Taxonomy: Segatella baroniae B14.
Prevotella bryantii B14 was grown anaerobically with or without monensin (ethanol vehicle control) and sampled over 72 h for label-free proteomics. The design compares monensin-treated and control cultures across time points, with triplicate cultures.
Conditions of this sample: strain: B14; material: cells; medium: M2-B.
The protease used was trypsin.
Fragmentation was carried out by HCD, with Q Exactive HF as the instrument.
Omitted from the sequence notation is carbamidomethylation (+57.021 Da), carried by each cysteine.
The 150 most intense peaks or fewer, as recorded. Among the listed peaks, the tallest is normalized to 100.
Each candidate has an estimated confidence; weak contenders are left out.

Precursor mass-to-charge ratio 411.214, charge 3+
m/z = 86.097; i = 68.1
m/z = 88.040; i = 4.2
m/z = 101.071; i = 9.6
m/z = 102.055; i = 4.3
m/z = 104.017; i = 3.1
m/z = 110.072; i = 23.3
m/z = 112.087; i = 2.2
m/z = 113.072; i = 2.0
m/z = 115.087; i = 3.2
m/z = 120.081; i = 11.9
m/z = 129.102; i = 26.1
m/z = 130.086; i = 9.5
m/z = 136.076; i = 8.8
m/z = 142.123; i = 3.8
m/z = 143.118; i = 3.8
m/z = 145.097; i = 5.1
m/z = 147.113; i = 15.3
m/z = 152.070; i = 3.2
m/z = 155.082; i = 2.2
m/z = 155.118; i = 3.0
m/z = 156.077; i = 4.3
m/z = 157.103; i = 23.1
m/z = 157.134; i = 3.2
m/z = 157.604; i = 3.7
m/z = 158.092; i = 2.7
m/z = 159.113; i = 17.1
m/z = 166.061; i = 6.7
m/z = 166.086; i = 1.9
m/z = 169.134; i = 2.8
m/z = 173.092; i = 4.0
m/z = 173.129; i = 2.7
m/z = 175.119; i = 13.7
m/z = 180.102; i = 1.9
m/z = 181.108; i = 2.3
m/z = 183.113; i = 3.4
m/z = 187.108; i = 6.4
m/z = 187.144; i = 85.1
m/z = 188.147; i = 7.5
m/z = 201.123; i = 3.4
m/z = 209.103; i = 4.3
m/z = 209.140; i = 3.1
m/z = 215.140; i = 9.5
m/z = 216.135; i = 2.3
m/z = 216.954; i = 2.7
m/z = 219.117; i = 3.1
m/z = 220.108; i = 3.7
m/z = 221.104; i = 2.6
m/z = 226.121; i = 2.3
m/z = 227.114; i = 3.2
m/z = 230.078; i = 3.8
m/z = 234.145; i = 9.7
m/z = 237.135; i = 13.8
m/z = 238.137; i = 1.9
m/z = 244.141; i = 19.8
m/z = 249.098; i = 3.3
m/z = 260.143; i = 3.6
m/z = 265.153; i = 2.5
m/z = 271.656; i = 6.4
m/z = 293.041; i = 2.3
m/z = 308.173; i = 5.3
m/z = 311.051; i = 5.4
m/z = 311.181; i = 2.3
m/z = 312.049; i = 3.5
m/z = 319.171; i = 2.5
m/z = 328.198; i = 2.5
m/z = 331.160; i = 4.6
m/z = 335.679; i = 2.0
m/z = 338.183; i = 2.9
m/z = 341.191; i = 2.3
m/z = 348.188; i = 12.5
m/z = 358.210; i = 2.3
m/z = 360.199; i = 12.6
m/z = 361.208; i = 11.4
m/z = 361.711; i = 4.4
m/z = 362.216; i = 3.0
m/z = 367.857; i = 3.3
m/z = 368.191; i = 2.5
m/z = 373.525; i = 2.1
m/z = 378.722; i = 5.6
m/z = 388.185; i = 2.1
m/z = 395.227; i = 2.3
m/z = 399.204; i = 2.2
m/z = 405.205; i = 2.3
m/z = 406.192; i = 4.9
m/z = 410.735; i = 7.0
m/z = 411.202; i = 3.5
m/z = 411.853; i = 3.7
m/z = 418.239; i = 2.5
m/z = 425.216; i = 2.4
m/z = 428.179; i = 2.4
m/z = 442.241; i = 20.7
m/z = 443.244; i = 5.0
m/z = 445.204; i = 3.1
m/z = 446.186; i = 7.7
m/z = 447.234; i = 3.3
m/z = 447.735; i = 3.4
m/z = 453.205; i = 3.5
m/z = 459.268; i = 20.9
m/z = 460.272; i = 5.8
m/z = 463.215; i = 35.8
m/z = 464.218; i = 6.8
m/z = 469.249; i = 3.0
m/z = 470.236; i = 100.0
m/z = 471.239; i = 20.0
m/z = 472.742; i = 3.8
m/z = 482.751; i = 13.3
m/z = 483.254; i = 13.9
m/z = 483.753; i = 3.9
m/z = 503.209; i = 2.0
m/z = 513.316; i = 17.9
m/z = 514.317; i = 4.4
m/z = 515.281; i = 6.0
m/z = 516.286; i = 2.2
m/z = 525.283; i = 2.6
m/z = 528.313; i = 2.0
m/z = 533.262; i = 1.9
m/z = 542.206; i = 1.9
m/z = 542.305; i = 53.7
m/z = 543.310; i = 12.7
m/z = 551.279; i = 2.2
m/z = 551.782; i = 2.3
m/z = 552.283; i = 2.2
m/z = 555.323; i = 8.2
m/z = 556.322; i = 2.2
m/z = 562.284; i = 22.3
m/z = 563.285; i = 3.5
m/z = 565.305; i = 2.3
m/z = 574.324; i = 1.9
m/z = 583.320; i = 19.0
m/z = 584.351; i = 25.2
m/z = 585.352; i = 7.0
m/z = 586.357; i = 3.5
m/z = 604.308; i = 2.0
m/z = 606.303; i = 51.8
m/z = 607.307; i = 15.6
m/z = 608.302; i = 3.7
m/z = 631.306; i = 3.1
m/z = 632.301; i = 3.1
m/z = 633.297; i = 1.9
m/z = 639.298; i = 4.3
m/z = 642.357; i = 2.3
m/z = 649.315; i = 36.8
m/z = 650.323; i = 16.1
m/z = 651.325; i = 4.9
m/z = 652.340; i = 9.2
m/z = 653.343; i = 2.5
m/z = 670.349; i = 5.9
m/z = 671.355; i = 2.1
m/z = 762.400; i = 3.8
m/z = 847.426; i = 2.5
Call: RSPELSVDNSK
Match probability: 99%
Elemental formula: C50H86N16O20; Intensity explained: 41%; Cleavages seen: 9 of 10; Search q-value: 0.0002; From protein: Putative lipoprotein (PBR_0184, D8DZX7); Organism: Segatella baroniae; Observed mass: 1230.620 Da; Order not shown by the fragments: R1-S2
Fragment ions: {"147.113": "y1", "234.145": "y2", "348.188": "y3", "463.215": "y4", "562.284": "y5", "649.315": "y6", "762.400": "y7", "244.141": "b2", "341.191": "b3", "470.236": "b4", "583.320": "b5", "670.349": "b6", "335.679": "b6²⁺", "129.102": "y1-H2O", "130.086": "y1-NH3", "216.135": "y2-H2O", "331.160": "y3-NH3", "166.086": "y3-NH3²⁺", "445.204": "y4-H2O", "446.186": "y4-NH3", "631.306": "y6-H2O", "227.114": "b2-NH3", "453.205": "b4-NH3", "565.305": "b5-H2O", "652.340": "b6-H2O", "442.241": "a4", "555.323": "a5", "642.357": "a6", "86.097": "Imm-L/I", "88.040": "Imm-D", "102.055": "Imm-E", "112.087": "Imm-R-NH3", "443.244": "a4 iso1", "464.218": "y4 iso1", "471.239": "b4 iso1", "556.322": "a5 iso1", "563.285": "y5 iso1", "650.323": "y6 iso1", "651.325": "y6 iso2", "653.343": "b6-H2O iso1", "671.355": "b6 iso1"}